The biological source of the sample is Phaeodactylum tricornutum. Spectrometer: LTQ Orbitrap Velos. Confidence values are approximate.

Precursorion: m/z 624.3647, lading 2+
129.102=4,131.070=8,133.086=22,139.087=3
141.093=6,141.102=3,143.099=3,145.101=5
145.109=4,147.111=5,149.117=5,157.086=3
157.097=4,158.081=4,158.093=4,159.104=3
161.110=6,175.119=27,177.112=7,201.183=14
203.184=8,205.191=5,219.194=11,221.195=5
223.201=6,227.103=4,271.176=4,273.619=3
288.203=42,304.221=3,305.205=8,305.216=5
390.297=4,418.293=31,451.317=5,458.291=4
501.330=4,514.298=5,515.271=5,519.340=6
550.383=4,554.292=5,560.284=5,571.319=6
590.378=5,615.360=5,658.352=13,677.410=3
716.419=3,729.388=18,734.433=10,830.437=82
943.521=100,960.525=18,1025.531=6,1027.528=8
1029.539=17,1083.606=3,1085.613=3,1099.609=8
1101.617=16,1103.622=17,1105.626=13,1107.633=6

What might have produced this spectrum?
[iTRAQ8plex]-ITASGPELR
Estimated confidence: 99%

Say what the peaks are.
y_8 at 830.437; y_2 at 288.203; b_1 at 418.293; y_1 at 175.119; b_7 at 960.525; y_7 at 729.388; y_6 at 658.352; b_5 at 734.433; b_2 at 519.340; y_5 at 571.319; b_3 at 590.378; y_5-17 at 554.292; tag ion at 305.216; y_4 at 514.298; precursor-18(2+) at 615.360; y_1-17 at 158.093; y_2-17 at 271.176; int. PE at 227.103; b_2-18 at 501.330; a_1 at 390.297; b_5-18 at 716.419; b_4 at 677.410

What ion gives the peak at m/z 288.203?
Peak at m/z 288.203, assigned y_2: the last 2 residues (LR), charge 1+.

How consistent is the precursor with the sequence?
m/z calculated: 624.3667. Resulting error: -3.2 ppm.